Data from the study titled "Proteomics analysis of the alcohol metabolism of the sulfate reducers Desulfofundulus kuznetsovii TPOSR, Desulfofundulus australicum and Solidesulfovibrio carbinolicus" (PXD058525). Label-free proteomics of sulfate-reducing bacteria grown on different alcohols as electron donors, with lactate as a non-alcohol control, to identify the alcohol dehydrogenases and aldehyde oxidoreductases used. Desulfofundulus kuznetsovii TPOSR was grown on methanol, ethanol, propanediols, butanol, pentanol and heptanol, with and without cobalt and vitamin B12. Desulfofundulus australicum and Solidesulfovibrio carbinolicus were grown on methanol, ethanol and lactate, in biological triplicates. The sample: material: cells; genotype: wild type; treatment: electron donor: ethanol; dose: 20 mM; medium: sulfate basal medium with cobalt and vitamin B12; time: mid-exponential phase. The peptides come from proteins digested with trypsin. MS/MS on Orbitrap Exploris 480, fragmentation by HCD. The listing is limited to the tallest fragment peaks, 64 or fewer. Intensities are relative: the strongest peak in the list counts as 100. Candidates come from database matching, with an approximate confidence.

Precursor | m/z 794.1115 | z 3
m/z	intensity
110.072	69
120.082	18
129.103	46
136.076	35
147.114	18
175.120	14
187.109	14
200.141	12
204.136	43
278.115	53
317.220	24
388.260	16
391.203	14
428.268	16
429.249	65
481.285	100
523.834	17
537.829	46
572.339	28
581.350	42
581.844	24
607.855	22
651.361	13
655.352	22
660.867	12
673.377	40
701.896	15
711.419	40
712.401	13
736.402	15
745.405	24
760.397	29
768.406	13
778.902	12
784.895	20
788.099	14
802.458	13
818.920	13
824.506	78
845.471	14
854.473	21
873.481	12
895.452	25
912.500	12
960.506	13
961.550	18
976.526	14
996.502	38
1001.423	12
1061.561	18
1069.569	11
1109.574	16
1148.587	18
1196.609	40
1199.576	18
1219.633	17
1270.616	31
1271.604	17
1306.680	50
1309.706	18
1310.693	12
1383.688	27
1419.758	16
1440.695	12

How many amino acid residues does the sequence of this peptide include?
It contains 23 residues.

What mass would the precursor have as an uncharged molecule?
2379.313 Da, found by subtracting 1.00728 from the m/z and multiplying the difference by 3.

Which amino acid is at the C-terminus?
Lysine [K].

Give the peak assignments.
147.11,y1
429.25,y4
673.38,y6
760.40,y7
873.48,y8
960.51,y9
1061.56,y10
1148.59,y11
1219.63,y12
1306.68,y13
1419.76,y14
778.90,y15²⁺
711.42,b7
824.51,b8
961.55,b9
481.29,b9²⁺
537.83,b10²⁺
581.35,b11²⁺
854.47,b17²⁺
976.53,b19²⁺
129.10,y1-H2O
200.14,y2-H2O
572.34,b11-H2O²⁺
607.86,b12-H2O²⁺
651.36,b13-H2O²⁺
701.90,b14-H2O²⁺
745.41,b15-H2O²⁺
802.46,b16-NH3²⁺
845.47,b17-H2O²⁺
788.10,prec-H2O³⁺
110.07,Imm-H
120.08,Imm-F

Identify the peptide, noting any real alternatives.
GRDVGLIIHLSASTSLSPFPNAK (99%)

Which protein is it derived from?
2-amino-3,7-dideoxy-D-threo-hept-6-ulosonate synthase (C3Y92_08785, A0A4P6HK84, Solidesulfovibrio carbinolicus), residues 70 to 92 (other genes whose proteins hold it: 1).

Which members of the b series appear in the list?
b7, b8, b9, b10, b11, b17 and b19.

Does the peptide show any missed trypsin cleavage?
1, C-terminal to R2.

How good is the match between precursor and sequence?
We calculate m/z 794.1043, so the error is +9.1 ppm.